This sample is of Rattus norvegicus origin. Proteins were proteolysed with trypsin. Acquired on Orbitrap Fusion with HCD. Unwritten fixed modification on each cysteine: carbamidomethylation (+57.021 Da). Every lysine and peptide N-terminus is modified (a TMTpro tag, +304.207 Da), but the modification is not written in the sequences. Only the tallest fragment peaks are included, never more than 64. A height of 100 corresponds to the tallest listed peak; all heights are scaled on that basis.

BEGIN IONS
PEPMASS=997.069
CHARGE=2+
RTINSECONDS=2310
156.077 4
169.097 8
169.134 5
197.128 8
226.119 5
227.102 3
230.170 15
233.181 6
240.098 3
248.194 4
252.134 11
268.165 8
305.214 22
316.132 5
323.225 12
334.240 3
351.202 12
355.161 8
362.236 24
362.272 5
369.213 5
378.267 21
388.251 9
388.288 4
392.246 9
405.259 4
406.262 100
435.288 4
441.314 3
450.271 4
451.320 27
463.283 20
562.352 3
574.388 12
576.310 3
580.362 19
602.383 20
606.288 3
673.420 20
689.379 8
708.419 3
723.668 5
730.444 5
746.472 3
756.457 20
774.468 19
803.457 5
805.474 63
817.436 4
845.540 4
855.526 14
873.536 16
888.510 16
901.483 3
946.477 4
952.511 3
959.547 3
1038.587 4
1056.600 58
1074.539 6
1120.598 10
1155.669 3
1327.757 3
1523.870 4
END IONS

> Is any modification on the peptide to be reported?
Yes. Reportable: oxidation on M9.

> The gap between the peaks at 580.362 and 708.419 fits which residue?
The gap amounts to 128.057; the matching residue is glutamine (Q) at residue mass 128.059.

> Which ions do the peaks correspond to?
451.320,y1
580.362,y2
708.419,y3
805.474,y4
952.511,y5
1120.598,y7
406.262,b1
602.383,b3
673.420,b4
774.468,b5
873.536,b6
562.352,y2-H2O
888.510,y5-CH4SO
959.547,y6-CH4SO
1056.600,y7-CH4SO
1155.669,y8-CH4SO
1327.757,y10-CH4SO
1523.870,y12-CH4SO
756.457,b5-H2O
855.526,b6-H2O
378.267,a1
574.388,a3
746.472,a5
845.540,a6
169.097,int PA
169.134,int PV-CO
197.128,int PV
226.119,int PQ
268.165,int PVA
316.132,int PAM(+15.99)
355.161,int PQE
369.213,int PVAT
305.214,tag ion

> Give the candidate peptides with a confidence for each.
TPVATVPAM(+15.99)PQEK
Match confidence: 0.99